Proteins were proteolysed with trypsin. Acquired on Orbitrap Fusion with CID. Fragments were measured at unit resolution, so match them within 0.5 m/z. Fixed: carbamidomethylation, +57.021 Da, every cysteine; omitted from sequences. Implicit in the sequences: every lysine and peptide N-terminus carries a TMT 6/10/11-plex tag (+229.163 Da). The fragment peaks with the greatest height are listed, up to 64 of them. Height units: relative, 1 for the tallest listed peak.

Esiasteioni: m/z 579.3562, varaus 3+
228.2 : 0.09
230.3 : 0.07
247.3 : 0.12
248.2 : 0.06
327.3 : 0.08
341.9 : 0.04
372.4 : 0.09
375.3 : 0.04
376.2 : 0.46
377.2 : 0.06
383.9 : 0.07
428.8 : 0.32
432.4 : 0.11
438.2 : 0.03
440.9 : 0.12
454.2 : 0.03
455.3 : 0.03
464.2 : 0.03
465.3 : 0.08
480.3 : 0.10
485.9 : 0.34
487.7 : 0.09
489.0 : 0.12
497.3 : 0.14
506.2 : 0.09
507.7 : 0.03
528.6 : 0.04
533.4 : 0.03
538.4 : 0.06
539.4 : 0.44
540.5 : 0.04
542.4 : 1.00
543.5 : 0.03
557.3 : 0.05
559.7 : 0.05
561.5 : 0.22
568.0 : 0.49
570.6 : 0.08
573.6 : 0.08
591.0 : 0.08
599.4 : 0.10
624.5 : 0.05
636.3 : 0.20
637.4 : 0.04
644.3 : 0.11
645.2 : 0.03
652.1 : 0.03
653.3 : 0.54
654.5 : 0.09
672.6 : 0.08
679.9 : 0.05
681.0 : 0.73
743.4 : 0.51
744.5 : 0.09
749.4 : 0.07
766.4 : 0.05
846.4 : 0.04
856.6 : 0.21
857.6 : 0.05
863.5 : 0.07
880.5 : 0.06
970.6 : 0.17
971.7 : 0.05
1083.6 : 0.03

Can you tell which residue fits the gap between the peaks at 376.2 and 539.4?
Subtraction gives 163.2, which matches the residue mass of tyrosine (Y) (163.1).

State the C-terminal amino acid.
Lysine, K.

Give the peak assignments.
372.4	b(5) 2+
376.2	y(1)
377.2	y(1) M+1
428.8	b(6) 2+
440.9	y(5) 2+
485.9	b(7) 2+
497.3	y(6) 2+
533.4	b(8)-H2O 2+
539.4	y(2)
540.5	y(2) M+1
542.4	b(8) 2+
573.6	prec-H2O 3+
599.4	b(9) 2+
636.3	y(3)-NH3
637.4	y(3)-NH3 M+1
644.3	b(4)
645.2	b(4) M+1
653.3	y(3)
654.5	y(3) M+1
681.0	b(10) 2+
743.4	b(5)
744.5	b(5) M+1
749.4	y(4)-NH3
766.4	y(4)
856.6	b(6)
857.6	b(6) M+1
863.5	y(5)-NH3
880.5	y(5)
970.6	b(7)
971.7	b(7) M+1
1083.6	b(8)

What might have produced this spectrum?
PFGLVINLNYK (high)